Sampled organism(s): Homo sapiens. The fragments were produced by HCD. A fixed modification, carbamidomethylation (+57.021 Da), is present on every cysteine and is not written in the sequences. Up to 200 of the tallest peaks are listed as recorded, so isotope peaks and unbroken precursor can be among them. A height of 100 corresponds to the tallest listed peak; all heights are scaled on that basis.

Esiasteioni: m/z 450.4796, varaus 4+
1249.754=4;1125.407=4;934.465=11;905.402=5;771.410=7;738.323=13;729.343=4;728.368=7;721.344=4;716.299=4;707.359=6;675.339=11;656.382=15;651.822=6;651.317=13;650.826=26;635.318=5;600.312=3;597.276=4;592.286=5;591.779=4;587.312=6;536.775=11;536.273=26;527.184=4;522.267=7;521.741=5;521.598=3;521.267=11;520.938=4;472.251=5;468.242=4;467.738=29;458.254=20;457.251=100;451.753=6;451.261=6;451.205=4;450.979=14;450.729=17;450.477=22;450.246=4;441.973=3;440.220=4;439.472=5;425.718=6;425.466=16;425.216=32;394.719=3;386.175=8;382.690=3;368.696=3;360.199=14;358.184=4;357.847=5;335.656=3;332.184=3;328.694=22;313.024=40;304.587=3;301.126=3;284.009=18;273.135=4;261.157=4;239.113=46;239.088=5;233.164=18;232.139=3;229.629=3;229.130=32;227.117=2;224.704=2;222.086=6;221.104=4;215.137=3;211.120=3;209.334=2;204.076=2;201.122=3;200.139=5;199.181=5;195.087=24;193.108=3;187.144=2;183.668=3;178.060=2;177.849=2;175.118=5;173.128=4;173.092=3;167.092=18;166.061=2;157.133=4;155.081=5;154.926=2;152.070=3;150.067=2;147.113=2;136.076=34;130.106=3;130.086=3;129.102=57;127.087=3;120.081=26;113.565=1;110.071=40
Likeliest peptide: THFLTQHYDAKPQGR (very strong)
Modifications: none | Monoisotopic mass: 1797.8911 Da | Intensity explained: 63% | Bond coverage: 13 of 14 | Taxon: Homo sapiens | Measured neutral mass: 1797.889 Da | Residues the ladder does not order: A10-K11
Marked peaks: y1 = 175.118 | y2 = 232.139 | y3 = 360.199 | y4 = 457.251 | y4++ = 229.130 | y6 = 656.382 | y6++ = 328.694 | y7 = 771.410 | y8 = 934.465 | y8++ = 467.738 | y9++ = 536.273 | y9+++ = 357.847 | y11++ = 650.826 | y12++ = 707.359 | y13+++ = 520.938 | y14++++ = 425.216 | b2 = 239.113 | b3 = 386.175 | b5 = 600.312 | b6 = 728.368 | y4-NH3 = 440.220 | y10-NH3++ = 591.779 | b2-H2O = 221.104 | a2 = 211.120 | precursor++++ = 450.477 | int. LT-CO = 187.144 | int. AK = 200.139 | int. LT = 215.137 | int. FL-CO = 233.164 | int. FL = 261.157 | int. HY-CO = 273.135 | int. HY = 301.126 | imm(H) = 110.071 | imm(F) = 120.081 | imm(Y) = 136.076 | y4++ 13C = 229.629 | y9+++ 13C = 358.184 | y14++++ 13C = 425.466 | y14++++ 13C2 = 425.718 | precursor++++ 13C = 450.729 | precursor++++ 13C2 = 450.979 | y4 13C = 458.254 | y8++ 13C = 468.242 | y9++ 13C = 536.775 | y10-NH3++ 13C = 592.286